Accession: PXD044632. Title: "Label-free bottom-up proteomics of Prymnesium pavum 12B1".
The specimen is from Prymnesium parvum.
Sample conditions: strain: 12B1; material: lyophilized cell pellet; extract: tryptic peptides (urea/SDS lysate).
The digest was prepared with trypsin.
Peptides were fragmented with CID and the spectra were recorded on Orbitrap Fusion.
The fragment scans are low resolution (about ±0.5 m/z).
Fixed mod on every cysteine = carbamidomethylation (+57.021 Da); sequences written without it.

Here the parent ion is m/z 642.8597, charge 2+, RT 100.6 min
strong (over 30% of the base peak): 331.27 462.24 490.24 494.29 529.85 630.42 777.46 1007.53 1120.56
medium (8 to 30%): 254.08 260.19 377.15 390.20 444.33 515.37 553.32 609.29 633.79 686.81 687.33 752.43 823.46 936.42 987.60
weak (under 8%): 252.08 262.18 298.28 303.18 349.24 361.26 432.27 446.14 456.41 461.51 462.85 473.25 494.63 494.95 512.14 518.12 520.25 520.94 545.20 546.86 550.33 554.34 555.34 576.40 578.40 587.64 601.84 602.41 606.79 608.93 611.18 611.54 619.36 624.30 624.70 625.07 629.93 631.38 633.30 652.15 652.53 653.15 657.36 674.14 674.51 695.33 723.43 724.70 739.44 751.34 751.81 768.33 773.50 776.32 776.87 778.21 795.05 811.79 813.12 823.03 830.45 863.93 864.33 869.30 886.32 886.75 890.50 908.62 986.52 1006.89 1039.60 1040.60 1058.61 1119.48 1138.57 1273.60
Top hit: EPAPLFDAIAIK
Probability: 0.99
Theoretical neutral mass: 1283.7125 Da
Error: -6.0 ppm
Species: Prymnesium parvum
Precursor neutral mass: 1283.705 Da
Peak identities: y7 at 777.46 | y9^2 at 494.29 | b5-H2O at 490.24 | b11-H2O at 1120.56 | y10^2 at 529.85 | y6 at 630.42 | b10-H2O at 1007.53 | y3 at 331.27 | b9-H2O at 936.42 | y9 at 987.60 | b8-H2O at 823.46 | p-H2O^2 at 633.79 | y5 at 515.37 | y4 at 444.33 | b4-H2O at 377.15 | b7-H2O at 752.43 | y2 at 260.19 | y8 at 890.50 | y10 at 1058.61 | b3 at 298.28 | y6 iso1 at 631.38